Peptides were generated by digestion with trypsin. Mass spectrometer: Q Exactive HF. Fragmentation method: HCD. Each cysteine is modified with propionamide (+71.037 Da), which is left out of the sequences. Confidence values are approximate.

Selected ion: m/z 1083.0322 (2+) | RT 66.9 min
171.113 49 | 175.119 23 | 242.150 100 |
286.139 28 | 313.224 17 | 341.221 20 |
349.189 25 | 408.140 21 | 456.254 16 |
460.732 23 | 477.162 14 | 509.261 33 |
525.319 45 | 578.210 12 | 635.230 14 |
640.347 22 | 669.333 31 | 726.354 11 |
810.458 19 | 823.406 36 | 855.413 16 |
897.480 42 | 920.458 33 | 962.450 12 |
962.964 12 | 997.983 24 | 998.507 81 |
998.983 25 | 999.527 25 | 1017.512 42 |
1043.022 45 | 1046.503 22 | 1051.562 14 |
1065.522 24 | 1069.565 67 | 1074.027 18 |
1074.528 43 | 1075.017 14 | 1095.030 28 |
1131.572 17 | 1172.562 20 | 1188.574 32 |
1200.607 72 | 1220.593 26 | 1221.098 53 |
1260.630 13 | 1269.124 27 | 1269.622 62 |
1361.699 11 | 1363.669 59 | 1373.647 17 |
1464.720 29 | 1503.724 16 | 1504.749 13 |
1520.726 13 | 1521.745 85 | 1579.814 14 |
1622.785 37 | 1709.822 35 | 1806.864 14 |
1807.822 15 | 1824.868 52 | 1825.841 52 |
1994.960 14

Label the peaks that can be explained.
y4 525.32, y5 +D 640.35, y7 +GL 810.46, y8 +S 897.48, y10 +AT 1069.57, y11 +M 1200.61, y12 +Y 1363.67, y13 +T 1464.72, y14 +G 1521.75, y15 +T 1622.79, y16 +S 1709.82, y16(2+) 855.41, y17 +D 1824.87, y18(2+) +V 962.45, y19 +A 1994.96, y19(2+) 997.98, b2 +AV 171.11, b3 +A 242.15, b4 +V 341.22, b5 +D 456.25, y10-18 1051.56, y14-18 1503.72, y17-18 1806.86, y17-17 1807.82, a4 313.22, precursor-18(2+) 1074.03, precursor-17(2+) 1074.53, internal AVD 286.14

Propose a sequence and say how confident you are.
AVAVDSTGTYMATSGLDHQLK
Conf.: 99%

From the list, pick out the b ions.
b2, b3, b4 and b5.

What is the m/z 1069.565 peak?
The ion observed at m/z 1069.565 is y10. It represents the last 10 residues (ATSGLDHQLK), charge 1+.